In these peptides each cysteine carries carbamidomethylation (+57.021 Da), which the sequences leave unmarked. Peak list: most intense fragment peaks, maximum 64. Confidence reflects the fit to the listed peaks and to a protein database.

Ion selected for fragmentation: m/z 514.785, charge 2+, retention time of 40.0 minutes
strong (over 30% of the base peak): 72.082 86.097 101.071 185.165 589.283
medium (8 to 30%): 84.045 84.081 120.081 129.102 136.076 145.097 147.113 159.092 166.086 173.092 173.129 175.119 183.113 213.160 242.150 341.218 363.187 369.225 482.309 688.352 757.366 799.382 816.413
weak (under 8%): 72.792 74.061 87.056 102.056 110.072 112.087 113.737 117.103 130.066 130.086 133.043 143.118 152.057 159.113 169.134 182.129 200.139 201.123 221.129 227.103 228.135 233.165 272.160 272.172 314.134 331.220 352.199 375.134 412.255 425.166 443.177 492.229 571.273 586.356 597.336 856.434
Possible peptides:
1. VLQVPESEK: confident, 99%
Chemical formula: C45H77N11O16
Monoisotopic mass: 1027.5550 Da
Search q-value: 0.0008
Neutral mass: 1027.555 Da
Order taken from the database: V1-L2, S7-E8
Marked peaks:
y1 147.113
y3 363.187
y4 492.229
y5 589.283
y6 688.352
y7 816.413
b2 213.160
b3 341.218
y1-H2O 129.102
y1-NH3 130.086
y5-H2O 571.273
y7-NH3 799.382
a2 185.165
int(QV-CO) 200.139
int(PE) 227.103
int(QV) 228.135
int(LQ) 242.150
int(PES) 314.134
int(PESE) 443.177
imm(V) 72.082
imm(E-H2O) 84.045
imm(K-NH3) 84.081
imm(L/I) 86.097
imm(Q) 101.071
imm(E) 102.056
Looks chimeric with: TAVCDIPPR (2+, m/z 514.76): b2 173.092, y1 175.119, b3 272.160, y2 272.172, y3 369.225, y4 482.309, y5 597.336, y6 757.366, y7 856.434

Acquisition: For digestion, trypsin was used. Measured on Q Exactive.